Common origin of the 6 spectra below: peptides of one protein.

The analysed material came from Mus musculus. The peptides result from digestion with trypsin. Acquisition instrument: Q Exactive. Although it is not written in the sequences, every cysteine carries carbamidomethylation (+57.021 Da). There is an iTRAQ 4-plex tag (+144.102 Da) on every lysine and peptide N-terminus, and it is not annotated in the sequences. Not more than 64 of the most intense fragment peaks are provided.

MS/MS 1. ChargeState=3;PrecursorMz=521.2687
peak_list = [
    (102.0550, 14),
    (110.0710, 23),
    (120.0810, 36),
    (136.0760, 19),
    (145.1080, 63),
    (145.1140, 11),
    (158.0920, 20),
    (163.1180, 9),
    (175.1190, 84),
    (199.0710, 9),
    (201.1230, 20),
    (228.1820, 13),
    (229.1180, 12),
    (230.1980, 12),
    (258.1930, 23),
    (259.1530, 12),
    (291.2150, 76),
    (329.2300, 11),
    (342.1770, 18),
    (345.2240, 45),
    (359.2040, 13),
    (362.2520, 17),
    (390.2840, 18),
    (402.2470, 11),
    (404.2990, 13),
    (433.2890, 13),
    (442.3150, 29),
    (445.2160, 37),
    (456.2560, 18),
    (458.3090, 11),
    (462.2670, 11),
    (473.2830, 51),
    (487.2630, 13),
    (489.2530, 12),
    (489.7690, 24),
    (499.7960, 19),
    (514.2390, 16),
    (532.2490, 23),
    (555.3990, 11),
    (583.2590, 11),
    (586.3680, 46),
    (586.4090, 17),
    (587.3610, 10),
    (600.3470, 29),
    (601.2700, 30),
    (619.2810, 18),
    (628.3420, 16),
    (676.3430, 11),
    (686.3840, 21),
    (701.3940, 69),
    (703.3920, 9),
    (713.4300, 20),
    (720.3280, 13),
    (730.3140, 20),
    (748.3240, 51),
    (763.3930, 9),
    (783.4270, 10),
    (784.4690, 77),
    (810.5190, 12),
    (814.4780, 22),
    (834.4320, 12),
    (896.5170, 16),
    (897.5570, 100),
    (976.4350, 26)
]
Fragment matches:
175.1190,y1 +R
345.2240,y3 +GI
473.2830,y4 +Q
586.3680,y5 +L
701.3940,y6 +D
814.4780,y7 +L
259.1530,b1 +N
445.2160,b3 +GE
532.2490,b4 +S
619.2810,b5 +S
748.3240,b6 +E
976.4350,b8 +LD
158.0920,y1-NH3
456.2560,y4-NH3
514.2390,b4-H2O
601.2700,b5-H2O
730.3140,b6-H2O
720.3280,a6
102.0550,imm. E
145.1080,tag ion
Suggested sequence: NGESSELDLQGIR (confidence 99%)

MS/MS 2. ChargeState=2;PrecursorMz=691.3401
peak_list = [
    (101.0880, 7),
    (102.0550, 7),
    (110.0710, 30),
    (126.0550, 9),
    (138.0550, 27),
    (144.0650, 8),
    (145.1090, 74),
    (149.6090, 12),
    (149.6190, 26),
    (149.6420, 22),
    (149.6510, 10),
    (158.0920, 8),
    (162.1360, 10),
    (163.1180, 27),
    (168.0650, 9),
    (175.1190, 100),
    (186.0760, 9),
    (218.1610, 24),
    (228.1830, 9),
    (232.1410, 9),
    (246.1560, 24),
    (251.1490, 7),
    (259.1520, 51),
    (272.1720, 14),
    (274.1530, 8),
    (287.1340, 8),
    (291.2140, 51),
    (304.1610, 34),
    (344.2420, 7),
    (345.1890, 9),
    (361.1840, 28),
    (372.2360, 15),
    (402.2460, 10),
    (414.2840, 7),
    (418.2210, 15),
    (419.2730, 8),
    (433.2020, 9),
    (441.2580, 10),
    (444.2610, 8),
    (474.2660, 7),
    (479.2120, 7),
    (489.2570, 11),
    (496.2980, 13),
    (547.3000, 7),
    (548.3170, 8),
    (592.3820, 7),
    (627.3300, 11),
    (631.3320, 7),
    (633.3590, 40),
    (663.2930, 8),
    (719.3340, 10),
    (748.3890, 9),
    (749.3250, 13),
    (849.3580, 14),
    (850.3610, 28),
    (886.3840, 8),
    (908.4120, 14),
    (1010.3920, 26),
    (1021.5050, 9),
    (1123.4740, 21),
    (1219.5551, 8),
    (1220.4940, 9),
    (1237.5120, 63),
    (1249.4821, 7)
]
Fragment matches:
175.1190,y1 +R
496.2980,y4 +ALH
633.3590,y5 +H
748.3890,y6 +D
908.4120,y7 +C
1021.5050,y8 +L
246.1560,b1 +T
361.1840,b2 +D
474.2660,b3 +L
749.3250,b5 +CD
886.3840,b6 +H
479.2120,b7 2+ +A
158.0920,y1-NH3
218.1610,a1
110.0710,imm. H
145.1090,tag ion
Suggested sequence: TDLCDHALHR (confidence 99%)

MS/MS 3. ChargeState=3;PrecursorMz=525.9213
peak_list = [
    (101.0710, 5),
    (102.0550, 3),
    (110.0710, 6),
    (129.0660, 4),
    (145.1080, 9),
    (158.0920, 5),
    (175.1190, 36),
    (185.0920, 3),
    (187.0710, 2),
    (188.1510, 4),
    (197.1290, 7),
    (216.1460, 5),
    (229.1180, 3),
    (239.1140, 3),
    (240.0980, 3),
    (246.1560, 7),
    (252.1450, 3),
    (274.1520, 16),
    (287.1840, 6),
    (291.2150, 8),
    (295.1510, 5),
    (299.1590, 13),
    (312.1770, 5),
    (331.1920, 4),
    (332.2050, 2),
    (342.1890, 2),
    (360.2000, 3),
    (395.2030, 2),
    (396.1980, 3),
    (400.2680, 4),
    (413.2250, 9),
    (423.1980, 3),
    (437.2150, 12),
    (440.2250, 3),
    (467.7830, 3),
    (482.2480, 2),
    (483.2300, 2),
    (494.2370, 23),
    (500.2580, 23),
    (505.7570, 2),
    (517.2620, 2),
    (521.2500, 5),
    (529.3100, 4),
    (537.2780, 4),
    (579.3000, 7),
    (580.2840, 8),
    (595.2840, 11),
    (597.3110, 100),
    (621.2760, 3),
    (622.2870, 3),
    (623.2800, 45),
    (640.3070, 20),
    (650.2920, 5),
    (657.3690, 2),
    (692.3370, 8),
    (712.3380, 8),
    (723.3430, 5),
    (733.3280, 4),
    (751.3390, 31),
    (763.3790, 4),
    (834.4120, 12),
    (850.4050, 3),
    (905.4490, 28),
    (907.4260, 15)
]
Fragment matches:
175.1190,y1 +R
312.1770,y2 +H
413.2250,y3 +T
500.2580,y4 +S
597.3110,y5 +P
299.1590,y5 2+
712.3380,y6 +D
274.1520,b1 +E
437.2150,b2 +Y
494.2370,b3 +G
623.2800,b4 +E
751.3390,b5 +Q
158.0920,y1-NH3
295.1510,y2-NH3
396.1980,y3-NH3
482.2480,y4-H2O
483.2300,y4-NH3
579.3000,y5-H2O
580.2840,y5-NH3
733.3280,b5-H2O
246.1560,a1
595.2840,a4
723.3430,a5
185.0920,int(PS)
187.0710,int(GE)
229.1180,int(ID)
239.1140,int(TH)
423.1980,int(PSTH)
101.0710,imm. Q
102.0550,imm. E
110.0710,imm. H
145.1080,tag ion
Suggested sequence: EYGEQIDPSTHR (confidence 99%)

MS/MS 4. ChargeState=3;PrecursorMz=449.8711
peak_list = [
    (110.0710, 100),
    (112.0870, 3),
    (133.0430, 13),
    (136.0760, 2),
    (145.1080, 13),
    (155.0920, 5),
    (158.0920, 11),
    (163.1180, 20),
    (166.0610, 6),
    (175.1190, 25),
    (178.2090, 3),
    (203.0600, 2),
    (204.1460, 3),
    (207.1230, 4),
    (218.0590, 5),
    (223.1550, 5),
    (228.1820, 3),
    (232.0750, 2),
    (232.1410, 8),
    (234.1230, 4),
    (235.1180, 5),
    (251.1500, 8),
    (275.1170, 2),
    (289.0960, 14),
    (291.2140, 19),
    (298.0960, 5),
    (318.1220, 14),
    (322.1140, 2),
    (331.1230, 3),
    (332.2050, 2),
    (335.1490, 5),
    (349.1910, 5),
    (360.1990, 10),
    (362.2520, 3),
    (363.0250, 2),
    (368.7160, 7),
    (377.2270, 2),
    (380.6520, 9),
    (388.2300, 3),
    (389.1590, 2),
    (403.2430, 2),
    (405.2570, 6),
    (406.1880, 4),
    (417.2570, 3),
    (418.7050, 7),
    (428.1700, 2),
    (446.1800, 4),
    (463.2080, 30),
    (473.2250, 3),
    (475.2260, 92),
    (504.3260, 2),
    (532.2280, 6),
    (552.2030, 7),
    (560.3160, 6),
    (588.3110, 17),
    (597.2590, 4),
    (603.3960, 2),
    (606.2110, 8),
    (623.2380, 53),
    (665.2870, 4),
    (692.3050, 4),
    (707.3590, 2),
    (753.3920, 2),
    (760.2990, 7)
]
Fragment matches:
175.1190,y1 +R
335.1490,y2 +C
406.1880,y3 +A
463.2080,y4 +G
623.2380,y5 +C
760.2990,y6 +H
380.6520,y6 2+
232.1410,b1 +S
360.1990,b2 +Q
475.2260,b3 +D
588.3110,b4 +L
158.0920,y1-NH3
318.1220,y2-NH3
389.1590,y3-NH3
446.1800,y4-NH3
606.2110,y5-NH3
707.3590,b5-H2O
204.1460,a1
332.2050,a2
560.3160,a4
218.0590,int(CG)
223.1550,int(LH-CO)
232.0750,int(AC)
251.1500,int(LH)
289.0960,int(CGA)
298.0960,int(HC)
110.0710,imm. H
112.0870,imm. R-NH3
133.0430,imm. C(cam)
145.1080,tag ion
Suggested sequence: SQDLHCGACR (confidence 99%)

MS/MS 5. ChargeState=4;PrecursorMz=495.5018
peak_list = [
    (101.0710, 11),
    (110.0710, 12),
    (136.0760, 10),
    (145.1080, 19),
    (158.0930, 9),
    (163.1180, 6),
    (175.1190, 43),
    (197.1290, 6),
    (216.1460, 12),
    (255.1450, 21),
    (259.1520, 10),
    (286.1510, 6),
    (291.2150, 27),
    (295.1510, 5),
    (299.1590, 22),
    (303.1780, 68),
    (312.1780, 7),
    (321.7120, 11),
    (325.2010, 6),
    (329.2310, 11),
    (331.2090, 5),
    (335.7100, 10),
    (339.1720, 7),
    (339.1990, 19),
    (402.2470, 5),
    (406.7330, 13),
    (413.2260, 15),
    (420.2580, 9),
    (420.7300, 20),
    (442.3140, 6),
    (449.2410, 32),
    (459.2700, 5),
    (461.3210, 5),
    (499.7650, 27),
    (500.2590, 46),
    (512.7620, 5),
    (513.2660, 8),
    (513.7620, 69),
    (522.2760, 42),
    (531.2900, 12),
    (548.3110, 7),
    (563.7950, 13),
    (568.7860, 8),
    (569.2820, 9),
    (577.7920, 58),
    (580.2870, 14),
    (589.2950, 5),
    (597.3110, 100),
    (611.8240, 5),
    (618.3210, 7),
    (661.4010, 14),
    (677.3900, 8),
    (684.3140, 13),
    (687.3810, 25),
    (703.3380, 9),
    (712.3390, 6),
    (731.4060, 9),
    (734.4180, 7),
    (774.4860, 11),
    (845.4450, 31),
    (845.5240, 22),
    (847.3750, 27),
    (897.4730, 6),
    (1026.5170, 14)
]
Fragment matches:
175.1190,y1 +R
312.1780,y2 +H
413.2260,y3 +T
500.2590,y4 +S
597.3110,y5 +P
299.1590,y5 2+
712.3390,y6 +D
677.3900,b3 +MKE
339.1990,b3 2+
420.7300,b4 2+ +Y
897.4730,b5 +G
449.2410,b5 2+
1026.5170,b6 +E
513.7620,b6 2+
577.7920,b7 2+ +Q
158.0930,y1-NH3
295.1510,y2-NH3
580.2870,y5-NH3
568.7860,b7-H2O 2+
569.2820,b7-NH3 2+
402.2470,int(KE)
101.0710,imm. Q
110.0710,imm. H
136.0760,imm. Y
145.1080,tag ion
Suggested sequence: MKEYGEQIDPSTHR (confidence 99%)

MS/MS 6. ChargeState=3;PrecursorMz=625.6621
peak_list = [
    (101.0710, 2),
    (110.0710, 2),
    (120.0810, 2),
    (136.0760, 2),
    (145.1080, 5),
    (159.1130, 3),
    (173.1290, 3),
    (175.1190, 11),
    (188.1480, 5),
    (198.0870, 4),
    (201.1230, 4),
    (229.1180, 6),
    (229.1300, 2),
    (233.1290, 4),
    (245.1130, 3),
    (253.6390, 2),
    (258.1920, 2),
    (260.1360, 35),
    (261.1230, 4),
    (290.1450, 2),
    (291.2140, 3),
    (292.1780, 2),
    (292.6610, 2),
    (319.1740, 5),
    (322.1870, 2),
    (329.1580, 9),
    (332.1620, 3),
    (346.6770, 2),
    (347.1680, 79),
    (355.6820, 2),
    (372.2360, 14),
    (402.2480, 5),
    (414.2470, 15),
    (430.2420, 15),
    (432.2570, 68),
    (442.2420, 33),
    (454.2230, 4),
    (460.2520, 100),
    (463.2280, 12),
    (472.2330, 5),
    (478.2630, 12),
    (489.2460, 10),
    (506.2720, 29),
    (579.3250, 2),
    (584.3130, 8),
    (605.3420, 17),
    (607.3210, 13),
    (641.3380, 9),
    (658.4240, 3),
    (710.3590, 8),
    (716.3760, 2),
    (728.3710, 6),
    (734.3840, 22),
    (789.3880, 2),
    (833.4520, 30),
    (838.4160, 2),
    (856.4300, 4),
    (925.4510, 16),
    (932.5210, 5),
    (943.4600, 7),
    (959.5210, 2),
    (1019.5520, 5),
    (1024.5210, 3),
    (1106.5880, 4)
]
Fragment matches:
175.1190,y1 +R
506.2720,y4 +PYA
253.6390,y4 2+
605.3420,y5 +V
734.3840,y6 +E
833.4520,y7 +V
932.5210,y8 +V
1019.5520,y9 +S
258.1920,b1 +I
372.2360,b2 +N
584.3130,b4 +PD
641.3380,b5 +G
728.3710,b6 +S
856.4300,b7 +Q
943.4600,b8 +S
229.1300,y2-NH3
489.2460,y4-NH3
716.3760,y6-H2O
710.3590,b6-H2O
838.4160,b7-H2O
925.4510,b8-H2O
1024.5210,b9-H2O
332.1620,int(PYA)
101.0710,imm. Q
136.0760,imm. Y
145.1080,tag ion
Suggested sequence: INPDGSQSVVEVPYAR (confidence 99%)

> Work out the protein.
Protein canopy homolog 2 (Cnpy2, Q9QXT0).

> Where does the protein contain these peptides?
SQDLHCGACR (23-32), INPDGSQSVVEVPYAR (58-73), MKEYGEQIDPSTHR (89-102), EYGEQIDPSTHR (91-102), NGESSELDLQGIR (112-124), TDLCDHALHR (168-177).

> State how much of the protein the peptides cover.
63 of 182 residues covered (35%).